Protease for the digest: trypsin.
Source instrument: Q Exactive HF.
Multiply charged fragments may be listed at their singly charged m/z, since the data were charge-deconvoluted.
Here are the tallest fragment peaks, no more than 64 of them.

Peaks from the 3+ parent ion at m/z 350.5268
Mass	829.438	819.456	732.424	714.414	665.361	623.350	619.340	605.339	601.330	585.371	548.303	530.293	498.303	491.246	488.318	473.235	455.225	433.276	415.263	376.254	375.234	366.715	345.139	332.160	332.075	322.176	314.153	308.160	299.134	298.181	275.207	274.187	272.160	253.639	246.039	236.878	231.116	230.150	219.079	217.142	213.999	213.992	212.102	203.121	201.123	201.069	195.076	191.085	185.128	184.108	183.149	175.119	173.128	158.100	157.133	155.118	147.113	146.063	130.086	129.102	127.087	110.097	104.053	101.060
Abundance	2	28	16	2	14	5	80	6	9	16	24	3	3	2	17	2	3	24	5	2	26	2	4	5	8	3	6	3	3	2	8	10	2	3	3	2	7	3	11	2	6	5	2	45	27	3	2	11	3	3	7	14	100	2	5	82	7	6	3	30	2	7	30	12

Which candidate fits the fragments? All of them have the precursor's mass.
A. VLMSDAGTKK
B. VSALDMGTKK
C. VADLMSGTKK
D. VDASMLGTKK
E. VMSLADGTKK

Option: E; peptide: VMSLADGTKK. Series b and y, matched ions: 6 for A, 5 for B, 5 for C, 5 for D and 11 for E.

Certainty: secure
Explained peaks:
imm(M): 104.053
y1-H2O: 129.102
y1-NH3: 130.086
y1: 147.113
a2: 203.121
y4^2: 217.142
b2: 231.116
int(SLA): 272.160
y2: 275.207
int(ADGT): 345.139
y7^2: 366.715
y3: 376.254
y4-H2O: 415.263
y4: 433.276
y5-H2O: 530.293
y5: 548.303
y6-H2O: 601.330
y6: 619.340
y7-H2O: 714.414
y7: 732.424
y8: 819.456